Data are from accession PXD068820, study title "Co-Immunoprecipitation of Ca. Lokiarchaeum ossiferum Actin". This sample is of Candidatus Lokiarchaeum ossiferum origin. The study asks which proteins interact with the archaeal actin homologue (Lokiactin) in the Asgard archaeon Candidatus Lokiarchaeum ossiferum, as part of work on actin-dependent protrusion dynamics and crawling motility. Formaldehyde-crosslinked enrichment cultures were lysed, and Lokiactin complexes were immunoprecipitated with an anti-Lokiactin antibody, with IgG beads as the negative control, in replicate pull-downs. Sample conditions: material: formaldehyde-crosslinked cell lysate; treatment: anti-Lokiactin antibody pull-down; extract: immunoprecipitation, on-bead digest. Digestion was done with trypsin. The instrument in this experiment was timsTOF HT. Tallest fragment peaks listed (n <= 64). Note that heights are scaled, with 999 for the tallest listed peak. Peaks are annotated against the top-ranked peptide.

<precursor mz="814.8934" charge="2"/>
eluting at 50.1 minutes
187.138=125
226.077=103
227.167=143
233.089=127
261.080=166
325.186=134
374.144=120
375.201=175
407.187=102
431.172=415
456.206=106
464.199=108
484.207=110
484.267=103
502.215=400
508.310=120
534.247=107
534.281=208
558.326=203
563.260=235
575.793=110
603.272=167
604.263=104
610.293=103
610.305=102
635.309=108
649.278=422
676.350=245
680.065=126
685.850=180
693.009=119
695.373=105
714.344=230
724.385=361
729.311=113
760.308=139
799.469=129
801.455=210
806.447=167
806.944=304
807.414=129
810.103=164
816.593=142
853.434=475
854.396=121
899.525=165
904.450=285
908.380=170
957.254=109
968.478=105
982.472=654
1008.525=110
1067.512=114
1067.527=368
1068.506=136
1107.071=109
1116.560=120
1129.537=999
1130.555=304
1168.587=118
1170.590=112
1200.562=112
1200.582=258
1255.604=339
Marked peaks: y5 = 563.260; y10-H2O++ = 575.793; y6 = 676.350; y8 = 904.450; y9 = 1067.527; y10 = 1168.587; y11 = 1255.604
Best match: EMISTYDLIESAEK (fair)
Precursor neutral mass: 1627.772 Da